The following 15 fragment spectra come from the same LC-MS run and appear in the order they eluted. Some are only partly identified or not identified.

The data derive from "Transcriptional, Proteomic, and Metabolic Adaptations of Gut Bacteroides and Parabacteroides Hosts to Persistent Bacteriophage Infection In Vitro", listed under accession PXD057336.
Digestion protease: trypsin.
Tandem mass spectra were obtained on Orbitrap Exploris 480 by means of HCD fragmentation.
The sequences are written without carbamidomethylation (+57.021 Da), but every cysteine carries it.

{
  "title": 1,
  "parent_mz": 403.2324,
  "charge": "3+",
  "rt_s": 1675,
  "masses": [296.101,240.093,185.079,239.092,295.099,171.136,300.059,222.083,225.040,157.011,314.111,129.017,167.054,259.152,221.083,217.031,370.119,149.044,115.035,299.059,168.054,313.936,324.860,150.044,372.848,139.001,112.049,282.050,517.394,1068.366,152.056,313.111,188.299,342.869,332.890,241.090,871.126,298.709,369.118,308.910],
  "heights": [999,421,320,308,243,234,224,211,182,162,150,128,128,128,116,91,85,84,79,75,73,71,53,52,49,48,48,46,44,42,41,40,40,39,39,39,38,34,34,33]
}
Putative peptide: no reliable match

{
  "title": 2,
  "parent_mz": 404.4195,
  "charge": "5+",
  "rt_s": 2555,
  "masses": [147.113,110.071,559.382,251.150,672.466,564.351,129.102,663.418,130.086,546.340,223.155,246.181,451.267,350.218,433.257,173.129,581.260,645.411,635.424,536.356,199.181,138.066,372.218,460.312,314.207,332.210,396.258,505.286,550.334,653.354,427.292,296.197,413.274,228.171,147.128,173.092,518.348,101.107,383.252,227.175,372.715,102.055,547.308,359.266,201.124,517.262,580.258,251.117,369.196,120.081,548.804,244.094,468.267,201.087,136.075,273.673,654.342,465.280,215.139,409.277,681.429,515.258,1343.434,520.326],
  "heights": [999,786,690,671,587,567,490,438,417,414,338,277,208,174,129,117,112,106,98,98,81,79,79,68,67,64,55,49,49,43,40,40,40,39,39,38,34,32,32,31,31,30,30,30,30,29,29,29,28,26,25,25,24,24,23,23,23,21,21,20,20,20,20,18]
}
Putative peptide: none found

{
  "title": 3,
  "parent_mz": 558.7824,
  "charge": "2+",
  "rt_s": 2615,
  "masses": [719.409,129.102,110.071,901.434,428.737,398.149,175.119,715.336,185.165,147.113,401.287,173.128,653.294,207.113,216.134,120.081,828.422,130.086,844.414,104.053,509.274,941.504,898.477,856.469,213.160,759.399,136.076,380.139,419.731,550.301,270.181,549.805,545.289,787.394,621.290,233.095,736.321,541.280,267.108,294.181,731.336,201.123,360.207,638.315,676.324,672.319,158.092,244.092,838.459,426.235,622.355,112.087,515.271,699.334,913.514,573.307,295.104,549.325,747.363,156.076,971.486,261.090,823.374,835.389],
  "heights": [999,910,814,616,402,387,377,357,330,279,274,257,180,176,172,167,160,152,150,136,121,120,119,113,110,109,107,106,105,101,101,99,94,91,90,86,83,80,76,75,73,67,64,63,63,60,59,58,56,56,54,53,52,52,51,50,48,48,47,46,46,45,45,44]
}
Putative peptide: MEHPLSQFK (prob. 85%)
Peaks accounted for: M immonium at 104.053, H immonium at 110.071, F immonium at 120.081, y1-18 at 129.102, y1-17 at 130.086, y1 at 147.113, a2 at 233.095, b2 at 261.090, y2 at 294.181, y6^2 at 360.207, b3-18 at 380.139, b3 at 398.149, y7-18^2 at 419.731, internal PLSQ at 426.235, y7^2 at 428.737, y4 at 509.274, internal PLSQF at 573.307, y5 at 622.355, y6 at 719.409, b7 at 823.374, y7-18 at 838.459, y7 at 856.469

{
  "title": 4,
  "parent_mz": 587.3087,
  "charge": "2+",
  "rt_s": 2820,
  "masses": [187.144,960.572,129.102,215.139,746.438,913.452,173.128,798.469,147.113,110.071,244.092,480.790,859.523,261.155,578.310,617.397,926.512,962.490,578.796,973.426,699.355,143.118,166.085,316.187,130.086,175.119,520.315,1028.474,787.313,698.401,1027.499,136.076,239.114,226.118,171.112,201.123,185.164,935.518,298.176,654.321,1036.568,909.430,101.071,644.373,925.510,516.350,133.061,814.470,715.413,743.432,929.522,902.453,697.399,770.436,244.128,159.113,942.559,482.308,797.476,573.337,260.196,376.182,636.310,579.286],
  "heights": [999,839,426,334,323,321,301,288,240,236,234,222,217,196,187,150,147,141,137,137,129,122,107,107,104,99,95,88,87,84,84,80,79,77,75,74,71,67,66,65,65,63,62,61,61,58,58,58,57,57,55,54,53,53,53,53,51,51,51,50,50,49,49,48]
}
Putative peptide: unknown

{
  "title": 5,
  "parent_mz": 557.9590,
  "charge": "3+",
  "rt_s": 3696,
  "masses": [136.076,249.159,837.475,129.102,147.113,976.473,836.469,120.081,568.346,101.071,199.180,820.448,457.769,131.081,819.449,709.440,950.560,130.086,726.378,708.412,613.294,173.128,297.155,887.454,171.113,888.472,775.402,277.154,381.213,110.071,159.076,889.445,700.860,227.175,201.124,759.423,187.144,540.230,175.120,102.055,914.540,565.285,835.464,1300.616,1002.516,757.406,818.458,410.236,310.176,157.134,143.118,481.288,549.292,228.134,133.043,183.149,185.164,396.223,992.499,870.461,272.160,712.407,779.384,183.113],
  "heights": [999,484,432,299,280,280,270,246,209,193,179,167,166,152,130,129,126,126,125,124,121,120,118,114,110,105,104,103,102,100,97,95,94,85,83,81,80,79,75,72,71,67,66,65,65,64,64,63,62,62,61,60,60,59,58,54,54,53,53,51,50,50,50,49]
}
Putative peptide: SALATVHMTSDNALLK (prob. 65%)
Peaks accounted for: H immonium at 110.071, y1-18 at 129.102, y1-17 at 130.086, a2 at 131.081, y1 at 147.113, b2 at 159.076, y3^2 at 187.144, b3 at 272.160, y10^2 at 565.285, y13^2 at 700.860, y14^2 at 757.406, y9 at 992.499

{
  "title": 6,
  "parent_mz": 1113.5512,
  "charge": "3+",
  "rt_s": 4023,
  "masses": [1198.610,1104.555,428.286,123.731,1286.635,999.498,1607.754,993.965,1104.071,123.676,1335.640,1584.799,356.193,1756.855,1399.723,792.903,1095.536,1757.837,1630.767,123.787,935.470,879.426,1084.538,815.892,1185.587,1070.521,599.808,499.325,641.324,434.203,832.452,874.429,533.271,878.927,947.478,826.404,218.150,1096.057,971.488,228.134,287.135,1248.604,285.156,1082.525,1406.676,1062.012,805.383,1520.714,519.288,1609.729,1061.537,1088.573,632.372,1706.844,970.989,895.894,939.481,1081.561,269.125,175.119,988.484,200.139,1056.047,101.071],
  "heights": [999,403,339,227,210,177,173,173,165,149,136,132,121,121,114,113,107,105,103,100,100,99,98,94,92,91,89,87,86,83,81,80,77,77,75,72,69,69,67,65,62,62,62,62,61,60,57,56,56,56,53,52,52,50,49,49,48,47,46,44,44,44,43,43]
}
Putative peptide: not identified

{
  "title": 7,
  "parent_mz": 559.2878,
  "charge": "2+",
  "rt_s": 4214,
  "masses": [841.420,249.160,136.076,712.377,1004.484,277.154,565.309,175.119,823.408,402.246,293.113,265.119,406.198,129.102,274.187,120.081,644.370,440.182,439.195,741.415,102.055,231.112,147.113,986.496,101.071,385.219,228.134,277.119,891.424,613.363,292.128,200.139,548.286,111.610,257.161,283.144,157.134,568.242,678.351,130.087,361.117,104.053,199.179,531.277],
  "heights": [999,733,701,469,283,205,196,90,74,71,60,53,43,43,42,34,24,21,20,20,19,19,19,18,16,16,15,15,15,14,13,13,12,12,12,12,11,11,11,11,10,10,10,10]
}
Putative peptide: LYEFYQVR (prob. 98%)
Peaks accounted for: Q immonium at 101.071, E immonium at 102.055, F immonium at 120.081, Y immonium at 136.076, y1 at 175.119, internal QV-28 at 200.139, internal QV at 228.134, a2 at 249.160, y2-17 at 257.161, internal YE-28 at 265.119, y2 at 274.187, internal EF at 277.119, b2 at 277.154, internal YQ at 292.128, internal YE at 293.113, y3-17 at 385.219, y3 at 402.246, b3 at 406.198, internal FYQ at 439.195, internal YEF at 440.182, y4-17 at 548.286, y4 at 565.309, internal EFYQ at 568.242, y5 at 712.377, y6-18 at 823.408, y6 at 841.420, y7 at 1004.484

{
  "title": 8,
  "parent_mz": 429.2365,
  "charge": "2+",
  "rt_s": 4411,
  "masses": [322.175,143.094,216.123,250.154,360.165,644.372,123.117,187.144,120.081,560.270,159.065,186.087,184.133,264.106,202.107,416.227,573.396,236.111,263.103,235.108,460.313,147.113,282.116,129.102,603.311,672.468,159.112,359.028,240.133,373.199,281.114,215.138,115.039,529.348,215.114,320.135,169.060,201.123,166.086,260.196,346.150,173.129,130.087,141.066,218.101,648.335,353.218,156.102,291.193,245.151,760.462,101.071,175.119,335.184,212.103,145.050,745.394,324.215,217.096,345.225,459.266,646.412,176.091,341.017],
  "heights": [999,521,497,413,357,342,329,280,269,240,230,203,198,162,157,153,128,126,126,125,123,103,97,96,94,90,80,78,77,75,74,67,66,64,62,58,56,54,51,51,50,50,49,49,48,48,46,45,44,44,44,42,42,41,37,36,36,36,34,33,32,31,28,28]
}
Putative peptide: NAPDSLIK (prob. 60%)
Peaks accounted for: y1-18 at 129.102, y1-17 at 130.087, y1 at 147.113, b2-17 at 169.060, b2 at 186.087, y2 at 260.196, y4 at 460.313

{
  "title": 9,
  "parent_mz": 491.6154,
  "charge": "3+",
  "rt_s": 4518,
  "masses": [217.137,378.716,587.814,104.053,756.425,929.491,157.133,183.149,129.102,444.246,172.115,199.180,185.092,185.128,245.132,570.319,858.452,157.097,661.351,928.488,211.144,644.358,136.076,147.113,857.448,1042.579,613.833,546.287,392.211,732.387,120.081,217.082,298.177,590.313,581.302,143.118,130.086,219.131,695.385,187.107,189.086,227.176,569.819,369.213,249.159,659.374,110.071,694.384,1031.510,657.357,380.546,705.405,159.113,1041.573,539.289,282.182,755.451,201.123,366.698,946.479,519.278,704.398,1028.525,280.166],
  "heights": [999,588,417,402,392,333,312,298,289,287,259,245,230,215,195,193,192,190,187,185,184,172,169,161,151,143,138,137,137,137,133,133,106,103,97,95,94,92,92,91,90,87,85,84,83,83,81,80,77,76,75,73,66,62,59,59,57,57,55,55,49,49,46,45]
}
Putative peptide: no peptide assigned
Several fragments fit a peptide of similar m/z: MISPLAYIHPEAK, charge 3, m/z 490.60; its peaks: y1 at 147.113, b2 at 245.132, y4 at 444.246, y5 at 581.302, y6 at 694.384, y7 at 857.448, y8 at 928.488, y9 at 1041.573

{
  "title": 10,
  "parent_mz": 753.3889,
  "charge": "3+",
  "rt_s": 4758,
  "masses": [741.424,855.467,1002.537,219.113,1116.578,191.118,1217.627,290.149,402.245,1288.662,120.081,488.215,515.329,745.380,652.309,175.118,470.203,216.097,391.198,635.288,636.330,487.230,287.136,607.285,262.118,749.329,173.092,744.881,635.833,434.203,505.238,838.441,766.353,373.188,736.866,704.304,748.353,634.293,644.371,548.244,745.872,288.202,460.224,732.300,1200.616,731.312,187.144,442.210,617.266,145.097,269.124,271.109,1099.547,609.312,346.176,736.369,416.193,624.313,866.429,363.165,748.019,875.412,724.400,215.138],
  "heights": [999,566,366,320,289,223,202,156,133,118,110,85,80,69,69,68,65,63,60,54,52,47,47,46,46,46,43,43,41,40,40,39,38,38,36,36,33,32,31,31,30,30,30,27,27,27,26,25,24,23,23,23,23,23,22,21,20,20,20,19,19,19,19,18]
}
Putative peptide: not identified
Several fragments fit a peptide of similar m/z: AFATNFNPEINIR, charge 2, m/z 753.89; its peaks: y1 at 175.118, b2 at 219.113, y2 at 288.202, b3 at 290.149, b4 at 391.198, y3 at 402.245, b5 at 505.238, y4 at 515.329, y5 at 644.371, b6 at 652.309, y6 at 741.424, b7 at 766.353, y7 at 855.467, y8 at 1002.537, y9 at 1116.578, y10 at 1217.627, y11 at 1288.662

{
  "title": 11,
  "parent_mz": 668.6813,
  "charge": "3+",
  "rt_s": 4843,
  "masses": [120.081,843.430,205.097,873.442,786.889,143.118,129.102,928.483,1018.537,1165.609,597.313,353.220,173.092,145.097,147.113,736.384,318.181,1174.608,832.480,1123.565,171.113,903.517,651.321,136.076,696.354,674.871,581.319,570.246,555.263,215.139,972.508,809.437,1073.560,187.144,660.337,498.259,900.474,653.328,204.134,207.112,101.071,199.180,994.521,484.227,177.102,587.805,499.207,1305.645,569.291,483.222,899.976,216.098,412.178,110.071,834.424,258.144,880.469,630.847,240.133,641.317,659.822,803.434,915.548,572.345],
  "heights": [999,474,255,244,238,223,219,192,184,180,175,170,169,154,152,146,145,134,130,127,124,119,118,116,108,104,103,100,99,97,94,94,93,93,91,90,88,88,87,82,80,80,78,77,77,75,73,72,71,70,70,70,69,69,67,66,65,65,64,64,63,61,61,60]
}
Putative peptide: unidentified

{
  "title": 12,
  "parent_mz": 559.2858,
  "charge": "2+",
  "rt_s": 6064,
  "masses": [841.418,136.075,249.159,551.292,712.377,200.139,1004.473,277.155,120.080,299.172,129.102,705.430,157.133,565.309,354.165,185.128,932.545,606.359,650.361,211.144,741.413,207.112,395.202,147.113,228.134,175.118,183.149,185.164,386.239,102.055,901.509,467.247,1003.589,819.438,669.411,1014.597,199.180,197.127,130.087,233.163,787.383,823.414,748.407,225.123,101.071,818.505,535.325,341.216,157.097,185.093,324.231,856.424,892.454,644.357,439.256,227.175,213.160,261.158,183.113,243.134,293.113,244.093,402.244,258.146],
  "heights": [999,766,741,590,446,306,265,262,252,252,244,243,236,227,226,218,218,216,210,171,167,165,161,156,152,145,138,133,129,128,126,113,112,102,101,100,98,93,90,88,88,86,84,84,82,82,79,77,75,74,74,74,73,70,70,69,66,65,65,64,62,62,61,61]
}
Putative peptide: LYEFYQVR (prob. 95%)
Peaks accounted for: Q immonium at 101.071, E immonium at 102.055, F immonium at 120.080, Y immonium at 136.075, y1 at 175.118, a2 at 249.159, b2 at 277.155, y3 at 402.244, y4 at 565.309, y5 at 712.377, y6-18 at 823.414, y6 at 841.418, y7 at 1004.473
Probably mixed in: IANLVAFLQK, charge 2, m/z 558.84; its peaks: y1 at 147.113, b2 at 185.128, b3 at 299.172, y4 at 535.325, y5 at 606.359, y6 at 705.430, y7 at 818.505, y9 at 1003.589

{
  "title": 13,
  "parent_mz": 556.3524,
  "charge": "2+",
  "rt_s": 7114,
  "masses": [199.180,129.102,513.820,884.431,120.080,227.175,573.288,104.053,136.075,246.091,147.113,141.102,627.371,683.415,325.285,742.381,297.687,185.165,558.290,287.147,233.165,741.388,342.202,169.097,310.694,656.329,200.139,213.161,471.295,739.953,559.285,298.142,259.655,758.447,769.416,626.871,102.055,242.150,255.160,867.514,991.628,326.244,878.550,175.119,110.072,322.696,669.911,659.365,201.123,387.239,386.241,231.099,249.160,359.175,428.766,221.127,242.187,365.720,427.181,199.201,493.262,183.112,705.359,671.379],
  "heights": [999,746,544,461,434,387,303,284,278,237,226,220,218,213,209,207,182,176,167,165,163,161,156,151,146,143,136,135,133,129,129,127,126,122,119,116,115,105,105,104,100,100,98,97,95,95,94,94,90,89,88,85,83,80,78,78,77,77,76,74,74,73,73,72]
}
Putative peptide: unassigned

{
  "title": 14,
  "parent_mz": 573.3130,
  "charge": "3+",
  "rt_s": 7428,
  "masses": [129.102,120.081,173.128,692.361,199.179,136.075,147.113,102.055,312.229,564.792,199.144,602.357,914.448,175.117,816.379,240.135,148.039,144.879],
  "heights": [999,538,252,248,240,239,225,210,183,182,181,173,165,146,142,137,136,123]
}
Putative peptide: unassigned

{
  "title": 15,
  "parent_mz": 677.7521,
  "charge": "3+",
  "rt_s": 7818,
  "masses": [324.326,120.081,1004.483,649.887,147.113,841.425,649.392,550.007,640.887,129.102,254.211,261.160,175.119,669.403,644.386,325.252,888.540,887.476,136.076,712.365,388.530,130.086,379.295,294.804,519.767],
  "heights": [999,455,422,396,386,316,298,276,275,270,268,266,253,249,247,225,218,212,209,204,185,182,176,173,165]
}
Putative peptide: unknown